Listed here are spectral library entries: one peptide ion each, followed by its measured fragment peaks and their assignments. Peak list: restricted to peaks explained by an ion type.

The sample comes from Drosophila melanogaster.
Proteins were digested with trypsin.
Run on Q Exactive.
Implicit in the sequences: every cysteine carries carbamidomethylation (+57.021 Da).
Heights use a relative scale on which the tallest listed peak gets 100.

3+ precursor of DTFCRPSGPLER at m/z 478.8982
```
102.055  9% "imm E"
112.087  5% "imm R-NH3"
120.081  83% "imm F"
158.092  4% "y1-NH3"
175.119  50% "y1"
189.087  50% "a2"
217.082  16% "b2"
417.244  12% "y3"
536.272  68% "y9^2+"
571.325  9% "y5"
609.805  100% "y10^2+"
658.350  5% "y6"
755.406  46% "y7"
911.507  28% "y8"
```
Chance of being right: 99%

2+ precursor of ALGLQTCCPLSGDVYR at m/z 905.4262
```
101.071  11% "imm Q"
133.043  9% "imm C(cam)"
136.076  24% "imm Y"
143.117  12% "LG-CO internal"
157.134  16% "a2"
171.113  13% "LG internal"
175.119  21% "y1"
185.128  33% "b2"
242.150  95% "b3"
327.239  51% "a4"
338.183  19% "y2"
355.235  31% "b4"
437.249  10% "y3"
696.332  21% "y6"
1066.488  97% "y9"
1226.517  96% "y10"
1327.578  100% "y11"
```
Chance of being right: 90%

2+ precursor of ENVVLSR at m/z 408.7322
```
102.055  16% "a1"
112.087  5% "imm R-NH3"
158.092  6% "y1-NH3"
175.119  38% "y1"
216.098  3% "a2"
226.082  29% "b2-H2O"
227.065  4% "b2-NH3"
244.093  17% "b2"
245.124  12% "y2-NH3"
262.150  28% "y2"
325.149  17% "b3-H2O"
343.159  3% "b3"
357.222  4% "y3-H2O"
358.205  3% "y3-NH3"
375.234  100% "y3"
474.303  78% "y4"
573.368  14% "y5"
```
Chance of being right: 99%